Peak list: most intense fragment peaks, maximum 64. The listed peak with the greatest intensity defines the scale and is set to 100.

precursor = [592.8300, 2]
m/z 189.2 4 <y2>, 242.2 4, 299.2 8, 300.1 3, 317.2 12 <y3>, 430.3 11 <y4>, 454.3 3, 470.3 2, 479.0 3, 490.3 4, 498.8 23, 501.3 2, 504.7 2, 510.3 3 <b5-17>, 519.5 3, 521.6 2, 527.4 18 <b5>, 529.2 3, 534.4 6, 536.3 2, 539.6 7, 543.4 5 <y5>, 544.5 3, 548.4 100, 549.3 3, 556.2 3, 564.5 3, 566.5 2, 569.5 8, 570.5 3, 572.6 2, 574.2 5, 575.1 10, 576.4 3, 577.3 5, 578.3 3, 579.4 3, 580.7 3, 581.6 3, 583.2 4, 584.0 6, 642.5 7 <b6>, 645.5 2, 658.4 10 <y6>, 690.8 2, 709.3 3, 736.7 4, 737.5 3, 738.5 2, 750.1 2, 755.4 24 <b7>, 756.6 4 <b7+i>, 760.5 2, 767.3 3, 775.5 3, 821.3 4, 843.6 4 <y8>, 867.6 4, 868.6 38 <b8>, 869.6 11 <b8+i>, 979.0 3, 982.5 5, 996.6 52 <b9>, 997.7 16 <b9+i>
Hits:
#1 LDIGQDLIQVA (0.99)
Calculated mass: 1183.6449 Da
Precursor error: +0.5 ppm
Share of listed intensity explained: 43%
Cleavages seen: 6 of 10
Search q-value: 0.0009
Measured neutral mass: 1183.645 Da
Stretches of unproven order: L1-I3, G4-Q5, V10-A11

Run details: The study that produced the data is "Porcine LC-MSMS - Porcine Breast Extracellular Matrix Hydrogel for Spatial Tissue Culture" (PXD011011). Sample species: Sus scrofa domesticus. Sample details: material: decellularized breast fatty tissue extracellular matrix. Peptides were generated by digestion with trypsin. Measured on LTQ Orbitrap Elite. Expect fragment mass errors of up to 0.5 m/z.